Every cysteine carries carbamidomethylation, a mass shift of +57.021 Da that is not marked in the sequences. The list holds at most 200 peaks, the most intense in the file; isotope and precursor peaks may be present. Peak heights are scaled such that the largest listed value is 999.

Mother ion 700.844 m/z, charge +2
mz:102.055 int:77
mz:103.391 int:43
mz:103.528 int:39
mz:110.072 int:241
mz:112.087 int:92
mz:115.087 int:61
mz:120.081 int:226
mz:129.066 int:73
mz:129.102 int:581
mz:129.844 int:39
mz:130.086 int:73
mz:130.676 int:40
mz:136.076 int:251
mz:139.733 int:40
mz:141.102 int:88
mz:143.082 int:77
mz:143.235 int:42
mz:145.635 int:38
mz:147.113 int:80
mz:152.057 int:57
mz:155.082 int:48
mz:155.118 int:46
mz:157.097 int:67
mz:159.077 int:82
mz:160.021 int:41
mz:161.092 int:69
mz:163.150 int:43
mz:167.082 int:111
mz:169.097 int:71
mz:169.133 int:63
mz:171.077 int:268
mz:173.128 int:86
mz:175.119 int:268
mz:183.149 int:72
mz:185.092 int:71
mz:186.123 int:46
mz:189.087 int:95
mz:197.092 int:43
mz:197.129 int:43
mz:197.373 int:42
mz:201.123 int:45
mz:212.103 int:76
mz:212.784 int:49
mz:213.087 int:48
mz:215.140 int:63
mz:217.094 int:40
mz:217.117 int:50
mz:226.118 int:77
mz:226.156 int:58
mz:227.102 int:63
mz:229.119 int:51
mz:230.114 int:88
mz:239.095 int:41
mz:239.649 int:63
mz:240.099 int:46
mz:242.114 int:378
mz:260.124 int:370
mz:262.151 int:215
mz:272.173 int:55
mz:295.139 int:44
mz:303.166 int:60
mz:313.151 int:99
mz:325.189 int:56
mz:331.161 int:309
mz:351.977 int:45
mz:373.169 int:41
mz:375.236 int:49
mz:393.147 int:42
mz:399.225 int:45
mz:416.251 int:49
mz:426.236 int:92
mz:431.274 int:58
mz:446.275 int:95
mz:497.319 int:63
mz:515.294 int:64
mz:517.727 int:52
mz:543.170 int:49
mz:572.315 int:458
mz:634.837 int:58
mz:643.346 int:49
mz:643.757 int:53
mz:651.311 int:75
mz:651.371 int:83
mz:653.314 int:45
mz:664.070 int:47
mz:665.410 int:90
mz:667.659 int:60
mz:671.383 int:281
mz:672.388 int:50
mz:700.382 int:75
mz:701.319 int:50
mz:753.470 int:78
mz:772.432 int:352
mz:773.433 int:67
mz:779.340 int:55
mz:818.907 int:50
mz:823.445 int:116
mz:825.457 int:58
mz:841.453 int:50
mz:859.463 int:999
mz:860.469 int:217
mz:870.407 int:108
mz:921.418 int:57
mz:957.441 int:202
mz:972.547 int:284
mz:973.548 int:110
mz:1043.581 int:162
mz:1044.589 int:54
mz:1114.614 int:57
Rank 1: TSAALSTVGS[Phospho]AISR - very high, 99%
Modifications: phosphorylation on S10 | Elemental formula: C54H98N17O24P | Matched intensity: 61% | Protein's organism: Homo sapiens | Order taken from the database: T1-S2, T7-S10
Fragment annotation: [(175.119, "y1 +R"), (262.151, "y2 +S"), (375.236, "y3 +I"), (446.275, "y4 +A"), (870.407, "y8"), (957.441, "y9 +S"), (189.087, "b2 +TS"), (260.124, "b3 +A"), (331.161, "b4 +A"), (515.294, "y5-H3PO4"), (572.315, "y6-H3PO4"), (671.383, "y7-H3PO4"), (772.432, "y8-H3PO4"), (859.463, "y9-H3PO4"), (972.547, "y10-H3PO4"), (1043.581, "y11-H3PO4"), (1114.614, "y12-H3PO4"), (171.077, "b2-H2O"), (242.114, "b3-H2O"), (313.151, "b4-H2O"), (426.236, "b5-H2O"), (161.092, "a2"), (303.166, "a4"), (115.087, "int AA-CO"), (129.102, "int VG-CO"), (143.082, "int AA"), (157.097, "int VG"), (159.077, "int SA"), (173.128, "int LS-CO"), (201.123, "int LS"), (212.103, "int SAA-H2O"), (230.114, "int SAA"), (112.087, "imm(R-NH3)"), (672.388, "y7-H3PO4+i"), (773.433, "y8-H3PO4+i"), (860.469, "y9-H3PO4+i"), (973.548, "y10-H3PO4+i"), (1044.589, "y11-H3PO4+i")]

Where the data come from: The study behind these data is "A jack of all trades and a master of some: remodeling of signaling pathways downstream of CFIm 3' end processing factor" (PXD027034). Source species: Homo sapiens. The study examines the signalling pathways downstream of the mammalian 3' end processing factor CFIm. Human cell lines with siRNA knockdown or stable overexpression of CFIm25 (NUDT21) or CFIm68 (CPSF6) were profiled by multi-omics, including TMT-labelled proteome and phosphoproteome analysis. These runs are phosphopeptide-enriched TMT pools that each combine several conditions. Conditions of this sample: material: cultured cells (cell line). Mass spectrometer: Q Exactive HF.